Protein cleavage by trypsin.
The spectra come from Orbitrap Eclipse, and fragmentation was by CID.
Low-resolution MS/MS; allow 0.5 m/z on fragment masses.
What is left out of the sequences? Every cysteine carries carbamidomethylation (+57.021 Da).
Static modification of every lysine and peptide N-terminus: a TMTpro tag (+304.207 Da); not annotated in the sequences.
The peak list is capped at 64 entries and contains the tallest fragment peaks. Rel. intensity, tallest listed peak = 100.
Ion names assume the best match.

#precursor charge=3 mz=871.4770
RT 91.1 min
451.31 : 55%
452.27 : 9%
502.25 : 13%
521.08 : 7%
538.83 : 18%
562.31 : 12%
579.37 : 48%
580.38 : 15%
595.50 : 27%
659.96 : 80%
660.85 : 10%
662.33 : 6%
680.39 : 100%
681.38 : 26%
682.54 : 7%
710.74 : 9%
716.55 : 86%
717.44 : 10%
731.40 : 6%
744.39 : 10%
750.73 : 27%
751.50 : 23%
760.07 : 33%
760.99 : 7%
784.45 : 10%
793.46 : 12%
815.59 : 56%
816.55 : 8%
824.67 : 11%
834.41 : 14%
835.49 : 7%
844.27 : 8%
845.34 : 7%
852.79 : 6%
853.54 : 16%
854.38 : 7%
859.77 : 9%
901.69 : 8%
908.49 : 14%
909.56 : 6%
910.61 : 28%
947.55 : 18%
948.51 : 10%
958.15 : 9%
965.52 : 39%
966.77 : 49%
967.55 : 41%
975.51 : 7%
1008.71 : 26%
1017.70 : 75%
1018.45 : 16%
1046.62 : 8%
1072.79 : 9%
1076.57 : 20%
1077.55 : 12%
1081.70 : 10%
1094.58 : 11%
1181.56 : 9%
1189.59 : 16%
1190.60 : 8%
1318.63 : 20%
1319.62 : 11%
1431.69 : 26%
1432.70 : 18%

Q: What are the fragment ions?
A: 451.31 (y(1)+ +K) | 579.37 (y(2)+ +Q) | 680.39 (y(3)+ +T) | 793.46 (y(4)+ +I) | 908.49 (y(5)+ +D) | 965.52 (y(6)+ +G) | 1094.58 (y(7)+ +E) | 1181.56 (y(8)+ +S) | 1046.62 (y(16)++) | 834.41 (b(5)+) | 947.55 (b(6)+ +L) | 1076.57 (b(7)+ +E) | 1189.59 (b(8)+ +L) | 595.50 (b(8)++) | 1318.63 (b(9)+ +E) | 659.96 (b(9)++) | 1431.69 (b(10)+ +L) | 716.55 (b(10)++) | 760.07 (b(11)++ +S) | 852.79 (b(13)++ +EG) | 910.61 (b(14)++ +D) | 966.77 (b(15)++ +I) | 1017.70 (b(16)++ +T) | 1081.70 (b(17)++ +Q) | 562.31 (y(2)-NH3+) | 662.33 (y(3)-H2O+) | 815.59 (b(12)-H2O++) | 958.15 (b(15)-H2O++) | 1008.71 (b(16)-H2O++) | 824.67 (b(12)++ or y(12)-H2O++) | 452.27 (y(1)+ isotope) | 580.38 (y(2)+ isotope) | 681.38 (y(3)+ isotope) | 835.49 (b(5)+ isotope) | 909.56 (y(5)+ isotope) | 1190.60 (b(8)+ isotope) | 1319.62 (b(9)+ isotope) | 1432.70 (b(10)+ isotope)

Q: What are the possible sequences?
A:
  ESLAELELELSEGDITQK, high